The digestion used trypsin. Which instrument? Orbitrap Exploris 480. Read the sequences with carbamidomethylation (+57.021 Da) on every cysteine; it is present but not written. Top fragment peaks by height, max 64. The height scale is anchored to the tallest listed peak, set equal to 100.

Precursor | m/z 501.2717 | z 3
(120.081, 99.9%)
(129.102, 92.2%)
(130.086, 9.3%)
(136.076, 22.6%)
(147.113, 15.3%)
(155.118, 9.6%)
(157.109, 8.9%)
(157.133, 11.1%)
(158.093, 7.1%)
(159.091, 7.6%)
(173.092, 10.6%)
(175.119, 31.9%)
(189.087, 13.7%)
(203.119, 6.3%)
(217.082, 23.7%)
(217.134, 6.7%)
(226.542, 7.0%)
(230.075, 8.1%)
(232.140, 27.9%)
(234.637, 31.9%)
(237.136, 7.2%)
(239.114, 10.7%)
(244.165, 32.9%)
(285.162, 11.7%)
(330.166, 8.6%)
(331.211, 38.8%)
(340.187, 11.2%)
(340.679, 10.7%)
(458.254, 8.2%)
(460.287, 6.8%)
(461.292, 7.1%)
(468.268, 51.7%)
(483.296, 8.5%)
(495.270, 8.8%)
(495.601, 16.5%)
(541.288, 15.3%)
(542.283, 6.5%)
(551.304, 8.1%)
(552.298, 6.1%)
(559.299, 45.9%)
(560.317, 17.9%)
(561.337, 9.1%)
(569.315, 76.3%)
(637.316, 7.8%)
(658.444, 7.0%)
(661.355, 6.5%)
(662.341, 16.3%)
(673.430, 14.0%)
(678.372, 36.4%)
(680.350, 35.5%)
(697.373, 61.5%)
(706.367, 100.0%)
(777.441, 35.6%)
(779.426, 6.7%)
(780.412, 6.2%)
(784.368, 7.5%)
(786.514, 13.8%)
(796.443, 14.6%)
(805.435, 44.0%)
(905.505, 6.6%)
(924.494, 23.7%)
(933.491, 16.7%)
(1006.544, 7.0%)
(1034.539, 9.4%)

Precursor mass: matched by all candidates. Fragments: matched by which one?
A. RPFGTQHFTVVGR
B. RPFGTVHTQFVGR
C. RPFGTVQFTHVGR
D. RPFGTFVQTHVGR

Option D: RPFGTFVQTHVGR. Totals of matched b and y ions: 6 for A, 6 for B, 12 for C and 15 for D.

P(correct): 99%
Ion assignments: Imm-F 120.081, y1-H2O 157.109, y1-NH3 158.093, y1 175.119, y2 232.140, y4^2 234.637, b2-NH3 237.136, int TH 239.114, y5^2 285.162, y3 331.211, y6-H2O^2 340.187, y6-NH3^2 340.679, b4 458.254, y4 468.268, p-H2O^3 495.270, p-NH3^3 495.601, b5-H2O 541.288, b5 559.299, y5 569.315, a6 678.372, y6-NH3 680.350, y6 697.373, b6 706.367, a7 777.441, y7 796.443, b7 805.435, a8 905.505, b8 933.491, a9 1006.544, b9 1034.539